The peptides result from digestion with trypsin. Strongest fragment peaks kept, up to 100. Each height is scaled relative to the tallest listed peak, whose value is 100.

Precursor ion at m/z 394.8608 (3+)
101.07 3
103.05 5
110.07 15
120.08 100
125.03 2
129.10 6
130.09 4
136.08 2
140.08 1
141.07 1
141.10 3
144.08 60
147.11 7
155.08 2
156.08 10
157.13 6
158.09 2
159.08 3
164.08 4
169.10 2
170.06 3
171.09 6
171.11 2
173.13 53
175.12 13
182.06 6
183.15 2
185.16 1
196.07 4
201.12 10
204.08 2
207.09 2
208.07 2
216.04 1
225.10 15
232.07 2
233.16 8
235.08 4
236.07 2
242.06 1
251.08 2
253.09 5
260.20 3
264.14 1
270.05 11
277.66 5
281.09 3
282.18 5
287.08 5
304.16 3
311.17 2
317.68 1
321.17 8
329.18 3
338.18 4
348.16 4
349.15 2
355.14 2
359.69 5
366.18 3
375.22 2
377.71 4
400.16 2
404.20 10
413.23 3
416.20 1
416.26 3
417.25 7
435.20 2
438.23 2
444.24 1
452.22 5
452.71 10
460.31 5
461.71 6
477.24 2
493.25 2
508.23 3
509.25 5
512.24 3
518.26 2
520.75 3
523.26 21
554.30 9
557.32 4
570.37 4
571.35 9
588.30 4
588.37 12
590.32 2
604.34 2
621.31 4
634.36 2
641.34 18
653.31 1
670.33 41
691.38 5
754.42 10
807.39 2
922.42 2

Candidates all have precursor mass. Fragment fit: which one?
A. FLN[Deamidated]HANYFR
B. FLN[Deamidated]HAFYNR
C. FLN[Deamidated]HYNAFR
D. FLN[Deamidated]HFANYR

Option D. Matched b and y ions: 7 for A, 9 for B, 7 for C and 11 for D.

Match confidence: secure
Peak labels:
110.07 immonium H
120.08 immonium F
136.08 immonium Y
158.09 y1-NH3
175.12 y1
233.16 a2
338.18 y2
349.15 int ANY
366.18 b6^2
400.16 int N[Deamidated]HF
404.20 y6^2
435.20 y3-NH3
452.22 y3
461.71 y7^2
518.26 y8^2
523.26 y4
653.31 y5-NH3
670.33 y5
807.39 y6
922.42 y7